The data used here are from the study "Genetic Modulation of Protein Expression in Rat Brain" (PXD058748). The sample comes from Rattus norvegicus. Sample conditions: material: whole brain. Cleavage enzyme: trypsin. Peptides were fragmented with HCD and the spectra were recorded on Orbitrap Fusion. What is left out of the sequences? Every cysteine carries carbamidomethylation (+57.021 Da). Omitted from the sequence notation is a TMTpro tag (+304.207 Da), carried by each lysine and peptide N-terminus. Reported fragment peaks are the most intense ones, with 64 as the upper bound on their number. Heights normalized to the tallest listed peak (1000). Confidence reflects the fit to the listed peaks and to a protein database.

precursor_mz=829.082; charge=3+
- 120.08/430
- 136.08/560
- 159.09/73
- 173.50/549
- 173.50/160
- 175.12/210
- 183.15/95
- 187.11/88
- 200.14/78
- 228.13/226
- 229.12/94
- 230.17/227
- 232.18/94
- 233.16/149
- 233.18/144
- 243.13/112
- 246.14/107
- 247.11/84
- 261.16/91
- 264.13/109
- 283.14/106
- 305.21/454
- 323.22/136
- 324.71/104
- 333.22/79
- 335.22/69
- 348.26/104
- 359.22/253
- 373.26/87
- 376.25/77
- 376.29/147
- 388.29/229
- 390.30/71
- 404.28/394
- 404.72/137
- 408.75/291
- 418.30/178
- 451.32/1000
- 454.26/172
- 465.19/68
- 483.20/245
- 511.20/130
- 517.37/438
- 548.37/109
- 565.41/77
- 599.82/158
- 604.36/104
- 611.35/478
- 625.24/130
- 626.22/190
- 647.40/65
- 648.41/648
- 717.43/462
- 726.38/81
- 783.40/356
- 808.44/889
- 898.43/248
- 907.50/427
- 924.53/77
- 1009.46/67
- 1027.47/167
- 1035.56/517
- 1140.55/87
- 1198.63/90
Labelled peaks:
451.32 → y1+ +K
611.35 → y2+ +C
726.38 → y3+ +D
783.40 → y4+ +G
898.43 → y5+ +D
1027.47 → y6+ +E
1140.55 → y7+ +L
404.28 → b1+ +V
517.37 → b2+ +L
648.41 → b3+ +M
808.44 → b4+ +C
907.50 → b5+ +V
1035.56 → b6+ +Q
1198.63 → b7+ +Y
1009.46 → y6-H2O+
376.29 → a1+
200.14 → int(VQ-CO)
228.13 → int(VQ)
233.16 → int(FL-CO)
243.13 → int(LE)
261.16 → int(FL)
120.08 → immonium F
136.08 → immonium Y
305.21 → tag ion
Proposed peptide: VLMCVQYFLEDGDCK (high)
Modified residues: only the fixed ones | Formula: C97[13C]14H175N21[15N]4O32S3 | Calculated mass: 2484.2348 Da | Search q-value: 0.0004 | From protein: Protein kinase C delta type (Prkcd, P09215) | Protein positions: 114-128 | Stretches of unproven order: none